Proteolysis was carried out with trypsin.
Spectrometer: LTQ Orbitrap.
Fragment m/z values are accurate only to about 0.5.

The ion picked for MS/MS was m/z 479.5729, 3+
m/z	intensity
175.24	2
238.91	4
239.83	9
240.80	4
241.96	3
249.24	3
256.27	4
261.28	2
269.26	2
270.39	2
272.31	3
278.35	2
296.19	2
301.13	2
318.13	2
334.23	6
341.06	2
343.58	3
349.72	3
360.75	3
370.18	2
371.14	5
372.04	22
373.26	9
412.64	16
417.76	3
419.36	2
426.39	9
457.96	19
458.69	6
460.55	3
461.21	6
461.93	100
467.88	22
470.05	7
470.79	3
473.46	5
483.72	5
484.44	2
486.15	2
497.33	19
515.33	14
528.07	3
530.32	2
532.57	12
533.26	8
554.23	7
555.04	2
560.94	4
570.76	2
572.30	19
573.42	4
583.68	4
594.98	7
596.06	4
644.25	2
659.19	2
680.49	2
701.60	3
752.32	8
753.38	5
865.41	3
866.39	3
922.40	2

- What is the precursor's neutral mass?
  M = (m/z − 1.00728) × 3 = 1435.697 Da.

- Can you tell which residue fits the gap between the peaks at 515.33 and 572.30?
  Observed difference: 56.97. Matching residue: glycine (G). Residue mass: 57.02.

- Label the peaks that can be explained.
  175.24 → y1
272.31 → y2
515.33 → y5
572.30 → y6
752.32 → b7
865.41 → b8
922.40 → b9
461.93 → b9^2+
532.57 → b11^2+
426.39 → y4-H2O
372.04 → b3-H2O
486.15 → b5-H3PO4
412.64 → b9-H3PO4^2+
483.72 → b11-H3PO4^2+
497.33 → b10^2+ or y5-H2O
573.42 → y6 isotope
753.38 → b7 isotope

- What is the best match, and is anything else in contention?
  HAT[Phospho]PPPALGAATPR
Confidence: near certain

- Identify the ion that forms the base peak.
  m/z 461.93 represents b9^2+, namely the first 9 residues (HATPPPALG), charge 2+.

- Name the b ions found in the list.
  b7, b8, b9 and b11.

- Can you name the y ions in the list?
  y1, y2, y5 and y6.

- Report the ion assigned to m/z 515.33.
  You are looking at y5 at m/z 515.33, which corresponds to the last 5 residues (AATPR), charge 1+.